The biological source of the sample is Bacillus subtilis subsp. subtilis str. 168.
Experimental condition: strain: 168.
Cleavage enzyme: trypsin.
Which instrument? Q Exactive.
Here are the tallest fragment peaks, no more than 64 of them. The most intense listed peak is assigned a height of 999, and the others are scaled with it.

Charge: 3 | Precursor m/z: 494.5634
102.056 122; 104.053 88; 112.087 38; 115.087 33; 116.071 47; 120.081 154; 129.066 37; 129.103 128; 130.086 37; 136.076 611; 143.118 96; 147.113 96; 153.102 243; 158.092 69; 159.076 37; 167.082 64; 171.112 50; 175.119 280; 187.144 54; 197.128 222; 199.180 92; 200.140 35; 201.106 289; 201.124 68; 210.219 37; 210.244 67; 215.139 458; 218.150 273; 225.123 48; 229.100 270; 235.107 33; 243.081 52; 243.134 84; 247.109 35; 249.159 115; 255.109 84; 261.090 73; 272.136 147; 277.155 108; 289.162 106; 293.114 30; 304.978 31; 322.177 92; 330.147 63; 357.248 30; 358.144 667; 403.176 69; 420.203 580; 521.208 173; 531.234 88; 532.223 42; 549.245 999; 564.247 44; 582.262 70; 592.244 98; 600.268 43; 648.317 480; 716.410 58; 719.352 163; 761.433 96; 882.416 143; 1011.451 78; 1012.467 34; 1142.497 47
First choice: ELPMEYAVEMNR [confident, 99%]
Modifications: none | Formula: C63H100N16O21S2 | Theoretical neutral mass: 1480.6690 Da | Precursor mass error: -0.4 ppm | Bonds covered: 10 of 11 | Organism: Bacillus subtilis | Precursor neutral mass: 1480.668 Da | Residues whose order the peaks leave open: E1-L2
Assignments: 102.056 -> a1, 104.053 -> immonium M, 112.087 -> immonium R-NH3, 136.076 -> immonium Y, 143.118 -> internal-AV-CO, 158.092 -> y1-NH3, 171.112 -> internal-AV, 175.119 -> y1, 201.106 -> internal-PM-CO, 215.139 -> a2, 225.123 -> b2-H2O, 229.100 -> internal-PM, 235.107 -> internal-YA, 243.081 -> internal-ME-H2O, 243.134 -> b2, 261.090 -> internal-ME, 272.136 -> y2-NH3, 289.162 -> y2, 293.114 -> internal-EY, 322.177 -> b3-H2O, 358.144 -> internal-PME, 403.176 -> y3-NH3, 420.203 -> y3, 521.208 -> internal-PMEY, 531.234 -> y4-H2O, 532.223 -> y4-NH3, 549.245 -> y4, 582.262 -> b5-H2O, 592.244 -> internal-PMEYA, 600.268 -> b5, 648.317 -> y5, 719.352 -> y6, 882.416 -> y7, 1011.451 -> y8, 1142.497 -> y9